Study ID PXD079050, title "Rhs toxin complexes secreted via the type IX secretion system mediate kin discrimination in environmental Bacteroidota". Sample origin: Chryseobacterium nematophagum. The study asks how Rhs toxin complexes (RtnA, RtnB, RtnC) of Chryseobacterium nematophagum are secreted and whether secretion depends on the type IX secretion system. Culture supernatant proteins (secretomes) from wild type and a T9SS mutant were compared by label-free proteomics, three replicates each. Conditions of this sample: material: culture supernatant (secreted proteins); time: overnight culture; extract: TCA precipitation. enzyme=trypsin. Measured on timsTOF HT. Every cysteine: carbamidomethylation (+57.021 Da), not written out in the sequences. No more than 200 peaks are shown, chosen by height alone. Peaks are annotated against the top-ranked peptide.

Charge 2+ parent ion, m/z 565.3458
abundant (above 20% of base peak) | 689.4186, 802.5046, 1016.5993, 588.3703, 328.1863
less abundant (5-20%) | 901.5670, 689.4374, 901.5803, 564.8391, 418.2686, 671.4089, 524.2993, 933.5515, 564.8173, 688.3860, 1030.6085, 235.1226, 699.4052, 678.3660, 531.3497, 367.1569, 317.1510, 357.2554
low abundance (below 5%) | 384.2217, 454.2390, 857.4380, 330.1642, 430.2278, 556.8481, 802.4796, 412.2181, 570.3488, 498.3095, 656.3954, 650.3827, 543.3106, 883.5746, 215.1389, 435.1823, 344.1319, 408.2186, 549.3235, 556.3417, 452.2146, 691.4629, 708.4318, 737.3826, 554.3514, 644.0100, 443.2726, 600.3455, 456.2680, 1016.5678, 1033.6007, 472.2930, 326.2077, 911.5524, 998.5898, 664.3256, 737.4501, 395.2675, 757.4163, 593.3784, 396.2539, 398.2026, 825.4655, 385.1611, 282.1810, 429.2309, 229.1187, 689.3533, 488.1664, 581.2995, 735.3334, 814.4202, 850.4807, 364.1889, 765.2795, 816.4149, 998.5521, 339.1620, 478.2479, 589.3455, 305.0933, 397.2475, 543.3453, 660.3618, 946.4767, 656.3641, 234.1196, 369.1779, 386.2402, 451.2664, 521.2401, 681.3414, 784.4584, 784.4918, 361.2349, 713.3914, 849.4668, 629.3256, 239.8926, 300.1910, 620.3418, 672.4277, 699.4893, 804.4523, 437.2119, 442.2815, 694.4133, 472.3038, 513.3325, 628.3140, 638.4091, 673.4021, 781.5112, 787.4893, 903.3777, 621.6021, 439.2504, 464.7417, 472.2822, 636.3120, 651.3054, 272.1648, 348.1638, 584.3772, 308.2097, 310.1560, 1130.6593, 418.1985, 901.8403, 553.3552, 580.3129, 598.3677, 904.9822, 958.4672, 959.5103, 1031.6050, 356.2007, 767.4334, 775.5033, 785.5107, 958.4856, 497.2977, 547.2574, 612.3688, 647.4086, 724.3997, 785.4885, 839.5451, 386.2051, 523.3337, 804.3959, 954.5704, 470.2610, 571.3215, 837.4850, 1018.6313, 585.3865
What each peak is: 418.2686 (y4); 531.3497 (y5); 588.3703 (y6); 689.4186 (y7); 802.5046 (y8); 901.5670 (y9); 1016.5993 (y10); 229.1187 (b2); 328.1863 (b3); 671.4089 (y7-H2O); 784.4918 (y8-H2O); 442.2815 (y9-H2O²⁺); 998.5898 (y10-H2O); 694.4133 (b7-H2O); 300.1910 (a3); 556.3417 (parent-H2O²⁺); 215.1389 (int. LT); 429.2309 (int. DVLT); 556.8481 (parent-H2O²⁺+i); 785.4885 (y8-H2O+i)
Possible identities:
1. LDVLTGLGTLK [very high, 99%]
Modified residues: none | Monoisotopic mass: 1128.6754 Da | Share of listed intensity explained: 43% | Bonds covered: 7 of 10 | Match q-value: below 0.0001 | Neutral mass: 1128.677 Da